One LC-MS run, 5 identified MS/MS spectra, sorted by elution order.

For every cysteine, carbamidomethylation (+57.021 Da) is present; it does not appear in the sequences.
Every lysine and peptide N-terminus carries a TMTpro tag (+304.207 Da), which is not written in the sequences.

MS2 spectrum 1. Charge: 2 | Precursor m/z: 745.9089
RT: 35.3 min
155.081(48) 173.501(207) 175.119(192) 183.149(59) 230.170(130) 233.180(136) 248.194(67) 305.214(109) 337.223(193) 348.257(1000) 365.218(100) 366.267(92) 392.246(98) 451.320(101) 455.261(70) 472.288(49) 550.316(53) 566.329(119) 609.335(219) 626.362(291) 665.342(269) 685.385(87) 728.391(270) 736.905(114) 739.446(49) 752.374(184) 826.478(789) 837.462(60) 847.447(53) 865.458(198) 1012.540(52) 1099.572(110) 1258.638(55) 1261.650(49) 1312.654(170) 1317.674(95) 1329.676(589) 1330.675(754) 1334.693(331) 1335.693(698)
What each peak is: 175.119 is y1, 472.288 is y4, 626.362 is y6, 739.446 is y7, 826.478 is y8, 1012.540 is y10, 1099.572 is y11, 392.246 is b1, 550.316 is b3, 665.342 is b4, 752.374 is b5, 865.458 is b6, 455.261 is y4-NH3, 609.335 is y6-NH3, 847.447 is b6-H2O, 837.462 is a6, 736.905 is precursor-H2O²⁺, 365.218 is int. LPGP, 305.214 is intact tag
Sequence: SSADSLPGPISR (secure, 99%)

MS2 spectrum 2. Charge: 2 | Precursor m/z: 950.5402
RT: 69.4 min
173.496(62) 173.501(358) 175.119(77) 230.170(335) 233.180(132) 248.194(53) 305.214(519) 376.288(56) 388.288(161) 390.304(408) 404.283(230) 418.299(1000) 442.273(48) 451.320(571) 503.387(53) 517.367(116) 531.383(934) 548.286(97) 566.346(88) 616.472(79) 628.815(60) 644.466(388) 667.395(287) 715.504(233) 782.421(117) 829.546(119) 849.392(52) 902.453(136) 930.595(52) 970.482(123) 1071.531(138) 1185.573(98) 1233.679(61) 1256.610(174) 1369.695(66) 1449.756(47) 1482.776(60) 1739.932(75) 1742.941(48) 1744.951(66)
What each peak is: 451.320 is y1, 566.346 is y2, 667.395 is y3, 782.421 is y4, 970.482 is y6, 1071.531 is y7, 1185.573 is y8, 1256.610 is y9, 628.815 is y9²⁺, 1369.695 is y10, 1482.776 is y11, 418.299 is b1, 531.383 is b2, 644.466 is b3, 715.504 is b4, 829.546 is b5, 930.595 is b6, 1233.679 is b9, 1449.756 is b11, 390.304 is a1, 503.387 is a2, 616.472 is a3, 305.214 is intact tag
Sequence: ILIANTGMDTDK (secure, 99%)

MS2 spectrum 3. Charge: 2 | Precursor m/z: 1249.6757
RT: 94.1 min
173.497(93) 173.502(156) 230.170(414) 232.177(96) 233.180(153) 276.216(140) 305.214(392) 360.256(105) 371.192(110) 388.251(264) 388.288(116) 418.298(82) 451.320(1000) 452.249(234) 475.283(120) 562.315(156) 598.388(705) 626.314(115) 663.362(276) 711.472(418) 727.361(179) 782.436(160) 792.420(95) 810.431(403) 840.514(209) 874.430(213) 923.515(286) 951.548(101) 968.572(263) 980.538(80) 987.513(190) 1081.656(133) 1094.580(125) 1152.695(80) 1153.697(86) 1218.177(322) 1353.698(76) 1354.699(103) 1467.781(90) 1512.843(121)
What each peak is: 451.320 is y1, 598.388 is y2, 711.472 is y3, 840.514 is y4, 968.572 is y5, 1081.656 is y6, 1152.695 is y7, 980.538 is y15²⁺, 452.249 is b1, 626.314 is b3, 727.361 is b4, 874.430 is b5, 987.513 is b6, 951.548 is y5-NH3, 475.283 is b2-CH4SO, 562.315 is b3-CH4SO, 663.362 is b4-CH4SO, 810.431 is b5-CH4SO, 923.515 is b6-CH4SO, 1094.580 is b8-CH4SO, 1353.698 is b11-CH4SO, 371.192 is int. IQE, 305.214 is intact tag, 1153.697 is y7 M+1, 1354.699 is b11-CH4SO M+1
Sequence: M[+15.9949]SSTFIGNSTAIQELFK (secure, 99%)

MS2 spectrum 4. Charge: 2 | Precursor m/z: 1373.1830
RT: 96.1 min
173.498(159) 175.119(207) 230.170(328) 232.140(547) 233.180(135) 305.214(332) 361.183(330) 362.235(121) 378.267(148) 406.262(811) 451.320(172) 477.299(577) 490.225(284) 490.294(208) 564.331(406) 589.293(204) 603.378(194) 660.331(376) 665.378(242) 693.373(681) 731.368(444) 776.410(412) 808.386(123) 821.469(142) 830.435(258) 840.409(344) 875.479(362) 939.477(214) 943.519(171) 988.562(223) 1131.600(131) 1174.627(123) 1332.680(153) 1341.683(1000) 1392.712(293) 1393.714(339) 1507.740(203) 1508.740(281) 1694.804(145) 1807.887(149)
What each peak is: 175.119 is y1, 232.140 is y2, 361.183 is y3, 490.225 is y4, 589.293 is y5, 660.331 is y6, 731.368 is y7, 830.435 is y8, 943.519 is y9, 1131.600 is y11, 1392.712 is y13, 1507.740 is y14, 406.262 is b1, 477.299 is b2, 564.331 is b3, 693.373 is b4, 840.409 is b5, 939.477 is b6, 776.410 is b5-CH4SO, 875.479 is b6-CH4SO, 988.562 is b7-CH4SO, 1174.627 is b9-CH4SO, 378.267 is a1, 665.378 is a4, 305.214 is intact tag, 1393.714 is y13 M+1, 1508.740 is y14 M+1
Sequence: TASEM[+15.9949]VLADDNFSTIVAAVEEGR (secure, 99%)

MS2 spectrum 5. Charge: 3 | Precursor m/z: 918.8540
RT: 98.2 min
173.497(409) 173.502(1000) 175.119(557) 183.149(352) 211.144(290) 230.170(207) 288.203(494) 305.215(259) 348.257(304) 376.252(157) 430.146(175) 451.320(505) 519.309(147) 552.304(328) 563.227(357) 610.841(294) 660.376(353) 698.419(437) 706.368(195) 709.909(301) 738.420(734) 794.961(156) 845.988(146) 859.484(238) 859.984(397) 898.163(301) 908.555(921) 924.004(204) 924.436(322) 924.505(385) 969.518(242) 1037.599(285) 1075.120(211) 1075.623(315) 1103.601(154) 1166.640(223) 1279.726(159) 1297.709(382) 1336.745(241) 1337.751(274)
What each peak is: 175.119 is y1, 288.203 is y2, 698.419 is y6, 908.555 is y8, 1037.599 is y9, 1166.640 is y10, 1279.726 is y11, 1336.745 is y12, 1075.120 is y19²⁺, 610.841 is b7²⁺, 660.376 is b8²⁺, 709.909 is b9²⁺, 738.420 is b10²⁺, 794.961 is b11²⁺, 924.004 is b13²⁺, 183.149 is int. PL-CO, 211.144 is int. PL, 305.215 is intact tag, 924.505 is b13²⁺ M+1, 1075.623 is y19²⁺ M+1, 1337.751 is y12 M+1
Sequence: WDRPLFTVVGLEEPLPLAEIR (secure, 98%)

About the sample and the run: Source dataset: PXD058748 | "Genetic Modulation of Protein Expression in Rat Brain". In terms of species, the sample is from Rattus norvegicus. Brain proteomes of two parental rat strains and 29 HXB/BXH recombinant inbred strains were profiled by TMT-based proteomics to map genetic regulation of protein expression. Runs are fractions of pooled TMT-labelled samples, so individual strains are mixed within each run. Recorded for this sample: material: whole brain. Proteins were subjected to digestion with trypsin. Spectra were acquired by HCD fragmentation; the instrument was Orbitrap Fusion.